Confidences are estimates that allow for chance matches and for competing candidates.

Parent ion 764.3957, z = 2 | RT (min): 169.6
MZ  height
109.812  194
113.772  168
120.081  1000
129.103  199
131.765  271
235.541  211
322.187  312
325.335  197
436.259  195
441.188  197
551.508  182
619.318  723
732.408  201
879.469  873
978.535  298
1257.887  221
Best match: FDSSLVFIPAEFR
Certainty: fairly confident, 90%
Modifications: none | Chemical formula: C73H106N16O20 | Theoretical neutral mass: 1526.7769 Da | Share of listed intensity explained: 63% | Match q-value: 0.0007 | From protein: Collagen alpha-3(VI) chain (COL6A3, P12111) | Precursor neutral mass: 1526.777 Da | Termini: one end was not made by the enzyme
Peak annotations:
* 120.08 = Imm-F
* 322.19 = y2
* 619.32 = y5
* 732.41 = y6
* 879.47 = y7
* 978.54 = y8

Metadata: Species sampled: Homo sapiens. Label-free global proteomics of surgically resected meningioma tissue and non-tumor controls (dura and arachnoid mater) from individual patients, analysed by WHO grade and radiological parameters to find prognostic markers. This deposit contains a single run from a meningioma tissue sample. Sample details: material: brain tumor tissue; clinical group: meningioma. Protease: trypsin. Instrument used: Q Exactive. Fragmentation used: HCD.